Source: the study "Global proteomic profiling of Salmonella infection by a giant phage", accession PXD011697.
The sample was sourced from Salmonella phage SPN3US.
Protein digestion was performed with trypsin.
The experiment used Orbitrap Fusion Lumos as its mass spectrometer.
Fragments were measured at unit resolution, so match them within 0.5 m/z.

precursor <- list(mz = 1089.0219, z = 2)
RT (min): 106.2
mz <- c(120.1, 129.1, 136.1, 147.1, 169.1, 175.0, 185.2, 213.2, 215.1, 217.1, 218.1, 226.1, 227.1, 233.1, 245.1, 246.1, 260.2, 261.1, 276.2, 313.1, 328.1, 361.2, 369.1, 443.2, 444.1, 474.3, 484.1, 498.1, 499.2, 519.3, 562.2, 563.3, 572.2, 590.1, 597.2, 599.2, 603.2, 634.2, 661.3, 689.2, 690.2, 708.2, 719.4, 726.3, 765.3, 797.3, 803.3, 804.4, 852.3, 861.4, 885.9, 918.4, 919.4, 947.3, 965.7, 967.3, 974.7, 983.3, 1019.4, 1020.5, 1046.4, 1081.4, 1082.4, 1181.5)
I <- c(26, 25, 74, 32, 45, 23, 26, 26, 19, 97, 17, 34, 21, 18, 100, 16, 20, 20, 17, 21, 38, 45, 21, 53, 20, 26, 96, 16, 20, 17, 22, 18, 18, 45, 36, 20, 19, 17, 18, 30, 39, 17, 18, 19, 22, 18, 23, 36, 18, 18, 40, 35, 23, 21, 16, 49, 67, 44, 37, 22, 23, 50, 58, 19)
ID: LMYPDDDFVYDLSEITLK
Conf.: 0.99
Mods: none | Chemical formula: C100H149N19O33S | Error: +0.3 ppm | Share of listed intensity explained: 34% | Protein: Uncharacterized protein (SPN3US_0114, G5DEK7) | Location: 104-121 | Order taken from the database: L1-M2, P4-V9
Assignments: 120.1 -> Imm-F, 129.1 -> y1-H2O, 136.1 -> Imm-Y, 147.1 -> y1, 217.1 -> a2, 245.1 -> b2, 260.2 -> y2, 361.2 -> y3, 474.3 -> y4, 603.2 -> y5, 690.2 -> y6, 803.3 -> y7, 885.9 -> y15^2, 918.4 -> y8, 919.4 -> y8 M+1, 1081.4 -> y9